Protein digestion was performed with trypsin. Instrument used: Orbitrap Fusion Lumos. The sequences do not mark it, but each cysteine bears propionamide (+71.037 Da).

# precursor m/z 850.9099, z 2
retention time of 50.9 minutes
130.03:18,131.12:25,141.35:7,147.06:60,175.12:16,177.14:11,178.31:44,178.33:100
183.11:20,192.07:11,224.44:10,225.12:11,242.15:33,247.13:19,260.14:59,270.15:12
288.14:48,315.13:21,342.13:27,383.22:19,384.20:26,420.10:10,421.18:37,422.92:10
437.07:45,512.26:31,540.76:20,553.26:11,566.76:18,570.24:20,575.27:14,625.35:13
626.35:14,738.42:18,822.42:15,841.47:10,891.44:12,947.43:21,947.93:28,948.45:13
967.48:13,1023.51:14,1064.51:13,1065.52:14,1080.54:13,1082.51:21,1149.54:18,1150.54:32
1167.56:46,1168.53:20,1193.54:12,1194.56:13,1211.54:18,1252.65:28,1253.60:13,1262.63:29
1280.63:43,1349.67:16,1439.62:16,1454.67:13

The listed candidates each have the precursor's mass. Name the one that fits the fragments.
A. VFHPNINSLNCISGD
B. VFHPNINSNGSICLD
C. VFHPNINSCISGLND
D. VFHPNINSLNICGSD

Candidate B: VFHPNINSNGSICLD. Per candidate, the matched b and y ions number 3 for A, 11 for B, 3 for C and 4 for D.

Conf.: very high, 99%
Peaks accounted for: [(1167.56, "b11"), (1280.63, "b12"), (421.18, "y3"), (1150.54, "b11-NH3"), (512.26, "b9^2+"), (1262.63, "b12-H2O"), (1252.65, "a12"), (384.20, "b3"), (540.76, "b10^2+"), (247.13, "y2"), (1149.54, "b11-H2O"), (822.42, "b7"), (575.27, "b11-H2O^2+"), (1023.51, "b9"), (1454.67, "b13"), (1080.54, "b10"), (891.44, "b8-H2O")]